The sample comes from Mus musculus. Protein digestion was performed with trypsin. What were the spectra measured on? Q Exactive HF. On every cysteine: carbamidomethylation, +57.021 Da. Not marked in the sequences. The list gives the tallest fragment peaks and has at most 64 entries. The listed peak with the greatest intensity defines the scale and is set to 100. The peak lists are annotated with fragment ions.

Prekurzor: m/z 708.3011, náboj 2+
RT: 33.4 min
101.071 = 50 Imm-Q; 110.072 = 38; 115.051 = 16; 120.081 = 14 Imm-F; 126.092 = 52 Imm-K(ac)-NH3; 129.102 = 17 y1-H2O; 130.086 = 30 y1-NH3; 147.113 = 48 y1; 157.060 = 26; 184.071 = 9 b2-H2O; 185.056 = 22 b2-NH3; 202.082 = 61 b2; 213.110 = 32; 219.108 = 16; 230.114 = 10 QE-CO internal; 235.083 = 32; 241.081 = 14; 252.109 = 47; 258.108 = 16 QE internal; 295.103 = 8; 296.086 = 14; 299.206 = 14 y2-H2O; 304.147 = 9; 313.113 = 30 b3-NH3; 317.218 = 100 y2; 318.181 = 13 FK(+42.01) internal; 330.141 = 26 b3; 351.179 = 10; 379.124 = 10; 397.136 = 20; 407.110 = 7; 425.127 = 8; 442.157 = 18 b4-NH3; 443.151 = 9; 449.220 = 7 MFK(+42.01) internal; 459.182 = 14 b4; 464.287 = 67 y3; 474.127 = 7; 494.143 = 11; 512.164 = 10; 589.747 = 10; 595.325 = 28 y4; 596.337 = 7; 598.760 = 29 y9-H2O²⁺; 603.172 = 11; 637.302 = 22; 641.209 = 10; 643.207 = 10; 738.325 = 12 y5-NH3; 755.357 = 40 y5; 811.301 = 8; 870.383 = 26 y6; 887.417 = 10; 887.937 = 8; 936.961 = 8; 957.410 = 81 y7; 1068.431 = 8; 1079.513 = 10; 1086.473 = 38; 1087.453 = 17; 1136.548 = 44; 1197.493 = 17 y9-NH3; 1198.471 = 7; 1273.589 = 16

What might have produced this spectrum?
- SNQESDCMFK(+42.01)K | 99%

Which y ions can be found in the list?
y1, y2, y3, y4, y5, y6 and y7.